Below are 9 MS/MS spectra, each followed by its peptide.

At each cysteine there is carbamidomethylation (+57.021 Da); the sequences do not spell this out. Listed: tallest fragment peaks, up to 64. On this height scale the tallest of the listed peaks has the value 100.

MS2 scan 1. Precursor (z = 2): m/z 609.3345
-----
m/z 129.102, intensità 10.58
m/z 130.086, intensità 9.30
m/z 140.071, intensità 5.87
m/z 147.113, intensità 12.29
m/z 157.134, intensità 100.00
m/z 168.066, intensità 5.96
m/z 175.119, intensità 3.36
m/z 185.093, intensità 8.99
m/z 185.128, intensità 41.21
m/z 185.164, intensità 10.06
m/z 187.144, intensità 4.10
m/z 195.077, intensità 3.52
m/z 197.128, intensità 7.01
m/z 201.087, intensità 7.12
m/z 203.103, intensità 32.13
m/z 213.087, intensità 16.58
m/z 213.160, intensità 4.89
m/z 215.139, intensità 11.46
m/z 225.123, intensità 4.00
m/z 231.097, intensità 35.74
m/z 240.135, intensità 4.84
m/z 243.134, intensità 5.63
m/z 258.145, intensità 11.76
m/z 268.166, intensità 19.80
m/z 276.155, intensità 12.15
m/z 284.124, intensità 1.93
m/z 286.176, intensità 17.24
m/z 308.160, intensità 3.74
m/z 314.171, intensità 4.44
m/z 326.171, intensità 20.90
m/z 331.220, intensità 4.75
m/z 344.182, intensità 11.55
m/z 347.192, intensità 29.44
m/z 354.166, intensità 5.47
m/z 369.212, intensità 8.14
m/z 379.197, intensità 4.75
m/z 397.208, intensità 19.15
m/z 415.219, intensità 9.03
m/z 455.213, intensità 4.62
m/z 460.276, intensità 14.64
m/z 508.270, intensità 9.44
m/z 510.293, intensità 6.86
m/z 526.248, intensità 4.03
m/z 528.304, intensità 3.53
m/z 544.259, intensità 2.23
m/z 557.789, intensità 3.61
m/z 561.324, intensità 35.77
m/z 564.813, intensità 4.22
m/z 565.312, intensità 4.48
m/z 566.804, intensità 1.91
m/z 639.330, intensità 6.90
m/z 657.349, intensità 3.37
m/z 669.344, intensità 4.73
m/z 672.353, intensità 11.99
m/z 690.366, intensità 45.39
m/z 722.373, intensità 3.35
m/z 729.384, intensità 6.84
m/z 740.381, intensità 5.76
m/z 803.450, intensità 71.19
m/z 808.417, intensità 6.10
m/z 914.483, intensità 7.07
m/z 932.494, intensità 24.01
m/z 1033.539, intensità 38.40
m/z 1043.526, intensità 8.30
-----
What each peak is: 147.113: y1; 276.155: y2; 347.192: y3; 460.276: y4; 561.324: y5; 690.366: y6; 803.450: y7; 932.494: y8; 1033.539: y9; 185.128: b2; 286.176: b3; 415.219: b4; 528.304: b5; 657.349: b6; 129.102: y1-H2O; 130.086: y1-NH3; 258.145: y2-H2O; 672.353: y6-H2O; 914.483: y8-H2O; 508.270: y9-H2O 2+; 564.813: y10-H2O 2+; 268.166: b3-H2O; 397.208: b4-H2O; 510.293: b5-H2O; 639.330: b6-H2O; 740.381: b7-H2O; 157.134: a2; 187.144: internal LT-CO; 197.128: internal LT-H2O; 201.087: internal AE; 203.103: internal TE-CO; 213.087: internal TE-H2O; 215.139: internal LT; 225.123: internal EL-H2O; 231.097: internal TE; 243.134: internal EL; 314.171: internal LAE; 326.171: internal LTE-H2O; 344.182: internal LTE; 565.312: y10-H2O 2+ M+1
Sequence: ALTELETLAEK
Est. probability: 0.99
Cleavages seen: 9 of 10

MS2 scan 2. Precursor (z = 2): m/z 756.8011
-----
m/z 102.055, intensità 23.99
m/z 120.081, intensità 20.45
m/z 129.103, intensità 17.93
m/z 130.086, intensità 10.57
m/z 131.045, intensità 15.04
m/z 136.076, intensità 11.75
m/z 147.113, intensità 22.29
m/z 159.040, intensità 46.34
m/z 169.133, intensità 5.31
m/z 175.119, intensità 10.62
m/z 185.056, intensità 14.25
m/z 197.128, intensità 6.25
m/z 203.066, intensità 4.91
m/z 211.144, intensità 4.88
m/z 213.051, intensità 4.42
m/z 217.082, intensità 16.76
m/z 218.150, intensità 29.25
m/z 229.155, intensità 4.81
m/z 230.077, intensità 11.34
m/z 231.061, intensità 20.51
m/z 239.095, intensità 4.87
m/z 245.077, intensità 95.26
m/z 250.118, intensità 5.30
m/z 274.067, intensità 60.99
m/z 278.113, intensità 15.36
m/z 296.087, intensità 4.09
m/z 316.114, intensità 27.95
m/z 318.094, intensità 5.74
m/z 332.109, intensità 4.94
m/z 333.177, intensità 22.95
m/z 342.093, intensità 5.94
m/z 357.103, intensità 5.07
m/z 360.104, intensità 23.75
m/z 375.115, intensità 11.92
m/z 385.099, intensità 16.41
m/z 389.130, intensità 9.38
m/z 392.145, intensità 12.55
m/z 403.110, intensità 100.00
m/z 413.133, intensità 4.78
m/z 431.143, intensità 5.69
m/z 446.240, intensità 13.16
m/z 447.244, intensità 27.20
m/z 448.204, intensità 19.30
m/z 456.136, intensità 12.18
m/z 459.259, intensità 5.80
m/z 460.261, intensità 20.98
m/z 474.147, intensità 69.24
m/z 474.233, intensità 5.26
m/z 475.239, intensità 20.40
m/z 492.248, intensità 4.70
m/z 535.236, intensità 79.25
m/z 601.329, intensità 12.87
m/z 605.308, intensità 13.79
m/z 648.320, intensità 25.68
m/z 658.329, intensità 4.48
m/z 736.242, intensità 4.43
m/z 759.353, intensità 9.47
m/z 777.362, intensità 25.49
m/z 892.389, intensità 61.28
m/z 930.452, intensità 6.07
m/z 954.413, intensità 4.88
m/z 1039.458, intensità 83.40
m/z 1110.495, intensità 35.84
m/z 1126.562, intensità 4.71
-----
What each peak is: 147.113: y1; 218.150: y2; 333.177: y3; 448.204: y4; 535.236: y5; 648.320: y6; 777.362: y7; 892.389: y8; 1039.458: y9; 1110.495: y10; 159.040: b1; 274.067: b2; 403.110: b3; 474.147: b4; 736.242: b6; 129.103: y1-H2O; 130.086: y1-NH3; 759.353: y7-H2O; 385.099: b3-H2O; 456.136: b4-H2O; 131.045: a1; 375.115: a3; 185.056: internal SD-H2O; 203.066: internal SD; 217.082: internal DE-CO; 231.061: internal DD; 245.077: internal DE; 316.114: internal DEA; 318.094: internal SDD; 389.130: internal SDDA; 392.145: internal FDE; 102.055: imm E; 120.081: imm F
Sequence: [Carbamyl]-DDEAFDEISDDAK
Est. probability: 0.99
Cleavages seen: 12 of 12

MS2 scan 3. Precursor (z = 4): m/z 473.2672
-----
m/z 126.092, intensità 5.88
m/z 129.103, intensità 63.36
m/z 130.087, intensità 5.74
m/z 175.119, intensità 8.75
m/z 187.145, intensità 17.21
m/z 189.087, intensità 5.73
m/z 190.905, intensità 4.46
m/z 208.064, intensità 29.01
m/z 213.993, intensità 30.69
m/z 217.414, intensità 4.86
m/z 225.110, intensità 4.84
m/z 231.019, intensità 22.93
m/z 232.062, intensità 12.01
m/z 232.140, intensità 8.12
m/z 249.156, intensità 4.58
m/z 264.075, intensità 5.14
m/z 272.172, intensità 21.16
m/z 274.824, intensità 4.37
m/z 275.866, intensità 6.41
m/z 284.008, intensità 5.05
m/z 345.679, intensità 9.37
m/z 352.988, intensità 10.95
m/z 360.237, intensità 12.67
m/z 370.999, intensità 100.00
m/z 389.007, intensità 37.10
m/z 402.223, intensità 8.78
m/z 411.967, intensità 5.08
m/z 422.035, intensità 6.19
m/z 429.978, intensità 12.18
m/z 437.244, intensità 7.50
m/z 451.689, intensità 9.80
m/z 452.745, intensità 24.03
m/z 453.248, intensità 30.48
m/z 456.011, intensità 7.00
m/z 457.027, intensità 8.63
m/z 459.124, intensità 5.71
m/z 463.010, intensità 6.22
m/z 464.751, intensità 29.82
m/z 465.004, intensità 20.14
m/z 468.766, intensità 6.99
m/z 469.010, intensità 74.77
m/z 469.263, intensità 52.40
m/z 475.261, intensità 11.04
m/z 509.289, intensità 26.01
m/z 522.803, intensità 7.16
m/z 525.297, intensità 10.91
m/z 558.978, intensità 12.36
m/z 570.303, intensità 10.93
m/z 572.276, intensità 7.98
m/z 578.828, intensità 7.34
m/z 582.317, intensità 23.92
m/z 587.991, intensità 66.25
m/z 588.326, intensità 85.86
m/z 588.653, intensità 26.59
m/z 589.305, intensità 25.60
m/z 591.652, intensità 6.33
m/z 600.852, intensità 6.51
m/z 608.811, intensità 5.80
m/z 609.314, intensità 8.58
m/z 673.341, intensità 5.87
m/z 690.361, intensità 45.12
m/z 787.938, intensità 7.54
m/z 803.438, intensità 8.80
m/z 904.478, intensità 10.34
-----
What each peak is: 175.119: y1; 232.140: y2; 360.237: y3; 475.261: y4; 589.305: y5; 690.361: y6; 345.679: y6 2+; 803.438: y7; 402.223: y7 2+; 904.478: y8; 452.745: y8 2+; 509.289: y9 2+; 525.297: y14 3+; 558.978: y15 3+; 587.991: y16 3+; 437.244: b8 2+; 600.852: b11 2+; 572.276: y5-NH3; 468.766: precursor-H2O 4+; 469.010: precursor-NH3 4+; 469.263: precursor-NH3 4+ M+1; 588.326: y16 3+ M+1
Sequence: KSTGKENKITITNDKGR
Est. probability: 0.99
Cleavages seen: 12 of 16

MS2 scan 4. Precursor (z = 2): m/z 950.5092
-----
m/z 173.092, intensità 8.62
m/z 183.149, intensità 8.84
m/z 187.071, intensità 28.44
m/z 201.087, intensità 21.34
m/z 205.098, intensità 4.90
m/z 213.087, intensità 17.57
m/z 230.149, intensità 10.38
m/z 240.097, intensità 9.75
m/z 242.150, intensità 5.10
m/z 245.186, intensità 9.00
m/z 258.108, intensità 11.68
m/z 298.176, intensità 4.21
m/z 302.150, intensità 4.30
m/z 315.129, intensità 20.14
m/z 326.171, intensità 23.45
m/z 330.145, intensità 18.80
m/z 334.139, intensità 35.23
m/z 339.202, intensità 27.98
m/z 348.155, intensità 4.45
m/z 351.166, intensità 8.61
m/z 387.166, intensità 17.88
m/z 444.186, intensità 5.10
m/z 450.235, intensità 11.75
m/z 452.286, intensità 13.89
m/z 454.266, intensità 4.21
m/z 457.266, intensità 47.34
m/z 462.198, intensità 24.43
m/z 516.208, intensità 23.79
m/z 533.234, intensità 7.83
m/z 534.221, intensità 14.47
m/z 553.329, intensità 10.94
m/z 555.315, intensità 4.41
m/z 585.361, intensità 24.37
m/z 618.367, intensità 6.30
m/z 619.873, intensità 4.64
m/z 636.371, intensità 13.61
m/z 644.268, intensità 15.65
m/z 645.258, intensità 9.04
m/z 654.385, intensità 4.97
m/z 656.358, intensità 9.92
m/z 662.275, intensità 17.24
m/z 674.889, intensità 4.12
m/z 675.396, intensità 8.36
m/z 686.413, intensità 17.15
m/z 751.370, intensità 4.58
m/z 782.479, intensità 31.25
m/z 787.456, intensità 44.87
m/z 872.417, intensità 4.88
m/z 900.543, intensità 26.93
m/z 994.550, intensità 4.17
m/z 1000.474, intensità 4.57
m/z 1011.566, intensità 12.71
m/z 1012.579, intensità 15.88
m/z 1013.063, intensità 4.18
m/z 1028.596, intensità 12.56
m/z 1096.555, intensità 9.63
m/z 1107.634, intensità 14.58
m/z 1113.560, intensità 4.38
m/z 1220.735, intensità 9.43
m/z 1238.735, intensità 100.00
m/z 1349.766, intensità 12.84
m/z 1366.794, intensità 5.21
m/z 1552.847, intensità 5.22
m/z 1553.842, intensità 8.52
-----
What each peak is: 245.186: y2; 457.266: y4; 585.361: y5; 686.413: y6; 787.456: y7; 900.543: y8; 1028.596: y9; 1238.735: y11; 619.873: y11 2+; 1366.794: y12; 1552.847: y14; 201.087: b2; 348.155: b3; 534.221: b5; 662.275: b6; 872.417: b8; 1000.474: b9; 1113.560: b10; 1011.566: y9-NH3; 1220.735: y11-H2O; 1349.766: y12-NH3; 674.889: y12-H2O 2+; 675.396: y12-NH3 2+; 330.145: b3-H2O; 387.166: b4-H2O; 516.208: b5-H2O; 644.268: b6-H2O; 645.258: b6-NH3; 173.092: a2; 187.071: internal GE; 205.098: internal FG; 213.087: internal PD; 230.149: internal TK; 240.097: internal EQ-H2O; 242.150: internal LQ; 258.108: internal EQ; 315.129: internal GEQ; 326.171: internal PDL; 334.139: internal FGE; 339.202: internal QPL; 452.286: internal PLQL; 454.266: internal KPDL; 462.198: internal FGEQ; 654.385: internal PLQLTT; 1553.842: y14 M+1
Sequence: EAFGEQPLQLTTKPDLL
Est. probability: 0.99
Cleavages seen: 11 of 16

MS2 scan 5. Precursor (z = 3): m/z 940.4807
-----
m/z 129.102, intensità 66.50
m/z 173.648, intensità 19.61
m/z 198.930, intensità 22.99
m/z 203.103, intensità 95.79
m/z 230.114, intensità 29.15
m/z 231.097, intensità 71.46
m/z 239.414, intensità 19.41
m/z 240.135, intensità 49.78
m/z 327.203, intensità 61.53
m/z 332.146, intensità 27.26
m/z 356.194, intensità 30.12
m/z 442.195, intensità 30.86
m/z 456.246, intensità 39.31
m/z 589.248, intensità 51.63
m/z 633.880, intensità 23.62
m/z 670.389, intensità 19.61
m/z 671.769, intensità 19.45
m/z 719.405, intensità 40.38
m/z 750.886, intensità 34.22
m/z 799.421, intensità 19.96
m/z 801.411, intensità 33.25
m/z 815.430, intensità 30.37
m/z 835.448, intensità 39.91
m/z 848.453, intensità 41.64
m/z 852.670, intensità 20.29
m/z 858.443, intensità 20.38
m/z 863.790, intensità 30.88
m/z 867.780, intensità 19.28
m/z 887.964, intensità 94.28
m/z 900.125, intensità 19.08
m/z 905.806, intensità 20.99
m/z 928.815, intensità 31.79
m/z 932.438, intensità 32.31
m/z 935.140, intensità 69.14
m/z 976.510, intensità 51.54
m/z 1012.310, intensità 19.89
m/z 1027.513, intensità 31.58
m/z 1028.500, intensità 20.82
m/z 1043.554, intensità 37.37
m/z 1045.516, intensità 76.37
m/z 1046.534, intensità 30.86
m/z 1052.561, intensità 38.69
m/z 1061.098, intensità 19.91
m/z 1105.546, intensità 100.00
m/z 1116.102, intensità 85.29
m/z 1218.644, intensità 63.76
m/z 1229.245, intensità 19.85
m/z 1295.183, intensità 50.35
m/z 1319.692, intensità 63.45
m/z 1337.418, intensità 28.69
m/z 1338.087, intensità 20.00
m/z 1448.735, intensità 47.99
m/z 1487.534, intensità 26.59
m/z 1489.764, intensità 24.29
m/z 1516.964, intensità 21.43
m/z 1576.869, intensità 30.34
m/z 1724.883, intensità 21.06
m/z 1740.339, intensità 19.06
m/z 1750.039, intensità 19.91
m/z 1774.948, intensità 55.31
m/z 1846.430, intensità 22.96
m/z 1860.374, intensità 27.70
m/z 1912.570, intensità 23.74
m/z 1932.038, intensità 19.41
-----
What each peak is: 719.405: y6; 848.453: y7; 976.510: y8; 1105.546: y9; 1218.644: y10; 1319.692: y11; 1448.735: y12; 1774.948: y15; 887.964: y15 2+; 1116.102: y19 2+; 1295.183: y22 2+; 863.790: y22 3+; 231.097: b2; 332.146: b3; 589.248: b5; 932.438: b8; 1045.516: b9; 750.886: b13 2+; 801.411: b14 2+; 1043.554: y18-NH3 2+; 442.195: b4-H2O; 1027.513: b9-H2O; 1028.500: b9-NH3; 203.103: a2; 230.114: internal TQ; 327.203: internal PTK; 456.246: internal PTKE
Sequence: TETQEKNTLPTKETIEQEKRSEIS
Est. probability: 0.99
Cleavages seen: 12 of 23

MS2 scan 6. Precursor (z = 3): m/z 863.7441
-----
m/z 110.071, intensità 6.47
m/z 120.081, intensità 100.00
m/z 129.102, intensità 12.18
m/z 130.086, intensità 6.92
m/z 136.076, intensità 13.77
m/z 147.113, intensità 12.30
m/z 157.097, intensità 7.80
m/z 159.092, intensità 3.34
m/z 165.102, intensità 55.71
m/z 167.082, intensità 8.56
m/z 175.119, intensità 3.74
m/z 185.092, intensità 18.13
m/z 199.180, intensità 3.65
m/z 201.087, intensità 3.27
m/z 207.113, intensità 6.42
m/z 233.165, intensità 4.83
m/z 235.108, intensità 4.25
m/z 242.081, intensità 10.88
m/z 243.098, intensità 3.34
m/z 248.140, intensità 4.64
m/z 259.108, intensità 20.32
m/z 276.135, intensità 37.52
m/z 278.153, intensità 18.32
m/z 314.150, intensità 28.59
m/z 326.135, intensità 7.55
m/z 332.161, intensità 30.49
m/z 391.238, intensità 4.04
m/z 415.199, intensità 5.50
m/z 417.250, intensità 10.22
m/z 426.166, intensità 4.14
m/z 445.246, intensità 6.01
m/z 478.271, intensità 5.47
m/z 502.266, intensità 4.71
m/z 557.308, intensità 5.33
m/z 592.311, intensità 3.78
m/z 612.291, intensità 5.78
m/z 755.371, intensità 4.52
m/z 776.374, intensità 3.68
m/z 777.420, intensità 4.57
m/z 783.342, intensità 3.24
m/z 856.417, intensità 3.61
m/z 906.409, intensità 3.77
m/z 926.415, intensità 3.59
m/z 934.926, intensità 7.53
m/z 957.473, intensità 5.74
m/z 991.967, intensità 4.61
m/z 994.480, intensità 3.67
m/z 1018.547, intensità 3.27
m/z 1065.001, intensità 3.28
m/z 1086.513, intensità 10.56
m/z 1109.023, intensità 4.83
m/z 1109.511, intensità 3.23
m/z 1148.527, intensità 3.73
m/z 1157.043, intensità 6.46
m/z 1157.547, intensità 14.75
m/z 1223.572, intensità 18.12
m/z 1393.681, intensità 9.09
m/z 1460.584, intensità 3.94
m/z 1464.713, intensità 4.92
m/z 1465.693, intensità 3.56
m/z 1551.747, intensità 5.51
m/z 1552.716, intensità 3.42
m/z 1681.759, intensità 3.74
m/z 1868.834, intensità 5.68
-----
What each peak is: 147.113: y1; 278.153: y2; 391.238: y3; 478.271: y4; 592.311: y5; 755.371: y6; 856.417: y7; 957.473: y8; 1086.513: y9; 1223.572: y10; 612.291: y10 2+; 1393.681: y12; 1464.713: y13; 1551.747: y14; 776.374: y14 2+; 906.409: y16 2+; 1868.834: y17; 934.926: y17 2+; 1065.001: y19 2+; 1157.043: y21 2+; 276.135: b2; 129.102: y1-H2O; 130.086: y1-NH3; 926.415: y17-NH3 2+; 1148.527: y21-NH3 2+; 259.108: b2-NH3; 248.140: a2; 157.097: internal PS-CO; 167.082: internal PS-H2O; 185.092: internal PS; 207.113: internal SF-CO; 235.108: internal SF; 314.150: internal PSF-H2O; 332.161: internal PSF; 445.246: internal PSFI; 502.266: internal PSFIG; 110.071: imm H; 120.081: imm F; 136.076: imm Y; 1157.547: y21 2+ M+1
Sequence: FQPSFIGMESAGIHETTYNSIMK picked at isotope +1
Est. probability: 0.90
Cleavages seen: 17 of 22

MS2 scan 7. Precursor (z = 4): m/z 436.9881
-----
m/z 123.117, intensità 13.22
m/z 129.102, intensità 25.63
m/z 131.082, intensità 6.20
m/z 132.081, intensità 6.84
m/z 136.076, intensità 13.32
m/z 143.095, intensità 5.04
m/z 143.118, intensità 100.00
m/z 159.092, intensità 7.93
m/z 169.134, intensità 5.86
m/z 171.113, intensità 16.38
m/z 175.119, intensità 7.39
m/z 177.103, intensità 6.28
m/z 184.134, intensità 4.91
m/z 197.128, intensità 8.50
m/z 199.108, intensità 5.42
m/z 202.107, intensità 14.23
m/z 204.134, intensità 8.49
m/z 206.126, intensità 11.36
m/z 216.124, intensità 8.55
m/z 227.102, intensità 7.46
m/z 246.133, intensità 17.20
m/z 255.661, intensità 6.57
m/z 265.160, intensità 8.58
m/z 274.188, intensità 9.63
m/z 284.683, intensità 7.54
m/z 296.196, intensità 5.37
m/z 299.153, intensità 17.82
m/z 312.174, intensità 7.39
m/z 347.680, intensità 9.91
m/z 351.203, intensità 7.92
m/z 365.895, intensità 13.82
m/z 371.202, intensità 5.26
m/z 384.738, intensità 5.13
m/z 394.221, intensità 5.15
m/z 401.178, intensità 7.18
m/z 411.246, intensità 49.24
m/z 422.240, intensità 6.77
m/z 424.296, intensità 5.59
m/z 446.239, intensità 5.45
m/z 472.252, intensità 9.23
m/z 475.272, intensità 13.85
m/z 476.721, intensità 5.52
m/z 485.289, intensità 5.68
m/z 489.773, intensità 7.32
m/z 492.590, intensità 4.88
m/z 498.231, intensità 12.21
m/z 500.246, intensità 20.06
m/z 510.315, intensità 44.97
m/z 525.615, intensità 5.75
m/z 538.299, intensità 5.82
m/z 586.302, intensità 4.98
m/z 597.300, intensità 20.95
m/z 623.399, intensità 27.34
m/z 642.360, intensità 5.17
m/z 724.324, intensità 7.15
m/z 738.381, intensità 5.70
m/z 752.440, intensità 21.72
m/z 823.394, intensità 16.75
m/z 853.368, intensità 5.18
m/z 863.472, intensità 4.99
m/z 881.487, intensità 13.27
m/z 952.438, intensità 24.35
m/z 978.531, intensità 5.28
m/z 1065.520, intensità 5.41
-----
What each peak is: 274.188: y2; 411.246: y3; 206.126: y3 2+; 510.315: y4; 255.661: y4 2+; 623.399: y5; 752.440: y6; 881.487: y7; 978.531: y8; 489.773: y8 2+; 538.299: y9 2+; 738.381: y12 2+; 492.590: y12 3+; 525.615: y13 3+; 171.113: b2; 394.221: y3-NH3; 863.472: y7-H2O; 143.118: a2; 199.108: internal EP-CO; 227.102: internal EP; 371.202: internal VDR; 401.178: internal DRE; 498.231: internal DREP; 500.246: internal VDRE
Sequence: GLVDREPPEELVHRV
Est. probability: 0.99
Cleavages seen: 10 of 14

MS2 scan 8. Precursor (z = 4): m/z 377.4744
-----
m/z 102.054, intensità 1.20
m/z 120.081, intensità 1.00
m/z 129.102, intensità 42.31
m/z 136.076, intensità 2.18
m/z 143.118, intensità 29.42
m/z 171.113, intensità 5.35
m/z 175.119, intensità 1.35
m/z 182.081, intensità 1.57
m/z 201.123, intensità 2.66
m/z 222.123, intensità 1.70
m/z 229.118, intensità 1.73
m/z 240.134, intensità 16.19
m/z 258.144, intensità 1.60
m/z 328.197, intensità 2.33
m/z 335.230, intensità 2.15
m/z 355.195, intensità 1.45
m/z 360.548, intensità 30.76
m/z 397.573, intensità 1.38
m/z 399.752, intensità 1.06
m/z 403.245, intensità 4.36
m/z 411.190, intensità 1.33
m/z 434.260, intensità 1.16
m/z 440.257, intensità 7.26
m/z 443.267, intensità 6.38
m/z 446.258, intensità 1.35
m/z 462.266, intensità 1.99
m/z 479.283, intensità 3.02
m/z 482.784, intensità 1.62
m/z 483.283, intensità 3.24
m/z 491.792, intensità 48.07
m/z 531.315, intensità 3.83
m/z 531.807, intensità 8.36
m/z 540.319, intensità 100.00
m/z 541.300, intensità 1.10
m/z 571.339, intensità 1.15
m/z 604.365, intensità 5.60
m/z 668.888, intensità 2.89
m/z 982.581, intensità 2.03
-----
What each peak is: 175.119: y1; 335.230: y5 2+; 399.752: y6 2+; 443.267: y7 2+; 982.581: y8; 491.792: y8 2+; 328.197: y8 3+; 540.319: y9 2+; 360.548: y9 3+; 604.365: y10 2+; 403.245: y10 3+; 668.888: y11 2+; 446.258: y11 3+; 479.283: y12 3+; 171.113: b2; 355.195: b7 2+; 434.260: y7-H2O 2+; 482.784: y8-H2O 2+; 483.283: y8-NH3 2+; 531.315: y9-H2O 2+; 531.807: y9-NH3 2+; 143.118: a2; 201.123: internal VE-CO; 229.118: internal VE; 240.134: internal EK-H2O; 258.144: internal EK; 411.190: internal PPSE; 102.054: imm E
Sequence: AVEKPPSEKPRLR
Est. probability: 0.99
Cleavages seen: 9 of 12

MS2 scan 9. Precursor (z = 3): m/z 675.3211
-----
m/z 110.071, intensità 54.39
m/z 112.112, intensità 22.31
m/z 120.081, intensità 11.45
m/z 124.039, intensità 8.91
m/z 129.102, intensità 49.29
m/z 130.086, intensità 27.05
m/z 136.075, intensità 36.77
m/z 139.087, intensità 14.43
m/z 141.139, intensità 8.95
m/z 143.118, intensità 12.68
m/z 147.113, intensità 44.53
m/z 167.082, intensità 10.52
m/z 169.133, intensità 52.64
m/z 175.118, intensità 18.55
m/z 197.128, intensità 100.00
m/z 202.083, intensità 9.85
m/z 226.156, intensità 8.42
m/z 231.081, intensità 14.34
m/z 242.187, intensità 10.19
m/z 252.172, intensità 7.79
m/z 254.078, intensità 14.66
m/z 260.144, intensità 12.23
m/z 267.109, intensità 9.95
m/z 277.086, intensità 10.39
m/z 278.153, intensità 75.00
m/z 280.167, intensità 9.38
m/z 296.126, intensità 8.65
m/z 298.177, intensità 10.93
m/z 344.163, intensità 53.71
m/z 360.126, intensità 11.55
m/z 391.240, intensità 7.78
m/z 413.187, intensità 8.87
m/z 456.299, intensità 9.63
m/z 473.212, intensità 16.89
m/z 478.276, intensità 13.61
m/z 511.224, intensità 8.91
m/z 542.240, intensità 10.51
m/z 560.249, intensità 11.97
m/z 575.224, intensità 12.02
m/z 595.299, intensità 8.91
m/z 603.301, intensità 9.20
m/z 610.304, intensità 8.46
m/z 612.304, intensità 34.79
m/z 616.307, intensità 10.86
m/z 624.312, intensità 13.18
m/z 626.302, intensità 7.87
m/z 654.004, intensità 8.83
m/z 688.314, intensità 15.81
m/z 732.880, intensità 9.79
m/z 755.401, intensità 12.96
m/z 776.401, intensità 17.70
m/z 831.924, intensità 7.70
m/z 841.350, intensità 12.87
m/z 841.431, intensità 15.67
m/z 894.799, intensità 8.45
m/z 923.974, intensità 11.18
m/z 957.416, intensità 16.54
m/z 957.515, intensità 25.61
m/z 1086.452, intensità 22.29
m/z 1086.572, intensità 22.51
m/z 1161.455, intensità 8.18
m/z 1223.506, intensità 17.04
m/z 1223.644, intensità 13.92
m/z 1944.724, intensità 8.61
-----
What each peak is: 147.113: y1; 278.153: y2; 391.240: y3; 478.276: y4; 612.304: y10 2+; 732.880: y13 2+; 344.163: b3; 473.212: b4; 560.249: b5; 688.314: b7; 129.102: y1-H2O; 130.086: y1-NH3; 260.144: y2-H2O; 542.240: b5-H2O; 626.302: b12-H2O 2+; 110.071: imm H; 136.075: imm Y
Sequence: [Acetyl]-IGMESAGIHETTYNSIMK
Est. probability: 0.90
Cleavages seen: 9 of 17

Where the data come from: Sample organism: Homo sapiens. The data were collected using HCD fragmentation.